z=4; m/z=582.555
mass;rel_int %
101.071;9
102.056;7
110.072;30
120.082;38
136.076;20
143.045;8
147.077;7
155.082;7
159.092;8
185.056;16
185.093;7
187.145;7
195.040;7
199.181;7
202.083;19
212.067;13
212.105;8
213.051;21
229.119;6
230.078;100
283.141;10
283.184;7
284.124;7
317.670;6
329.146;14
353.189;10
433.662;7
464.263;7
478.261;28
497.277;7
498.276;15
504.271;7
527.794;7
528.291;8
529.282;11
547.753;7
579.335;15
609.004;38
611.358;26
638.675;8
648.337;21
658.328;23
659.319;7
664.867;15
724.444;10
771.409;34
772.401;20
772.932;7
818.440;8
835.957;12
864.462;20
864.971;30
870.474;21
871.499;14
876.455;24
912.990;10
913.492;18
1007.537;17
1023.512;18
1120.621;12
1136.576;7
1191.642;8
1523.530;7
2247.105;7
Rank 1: DNVSSPGGATIHALHVLESGGFR[Label:13C(6)]
Confidence: 0.99
Formula: C94[13C]6H157N31O33 | Calculated monoisotopic mass: 2326.1761 Da | Explained intensity: 60% | From protein: Pyrroline-5-carboxylate reductase 1, mitochondrial (PYCR1, P32322) | Protein positions: 229-251 | Taxon: Homo sapiens | Neutral mass: 2326.191 Da
Ions assigned: y5+ 529.282 | y6+ 658.328 | y7+ 771.409 | y8+ 870.474 | y9+ 1007.537 | y9++ 504.271 | y10+ 1120.621 | y11+ 1191.642 | y12++ 664.867 | y16++ 835.957 | y17++ 864.462 | y18++ 912.990 | y18+++ 609.004 | b2+ 230.078 | b3+ 329.146 | b20+++ 648.337 | b2-H2O+ 212.067 | b2-NH3+ 213.051 | a2+ 202.083 | int. PG 155.082 | int. SP 185.093 | int. PGG 212.105 | int. PGGA 283.141 | Imm-E 102.056 | Imm-H 110.072 | Imm-F 120.082 | y17++ isotope 864.971 | y18++ isotope 913.492

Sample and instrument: Source species: Homo sapiens. The digesting enzyme was trypsin. MS2 spectra: HCD, acquired on Q Exactive.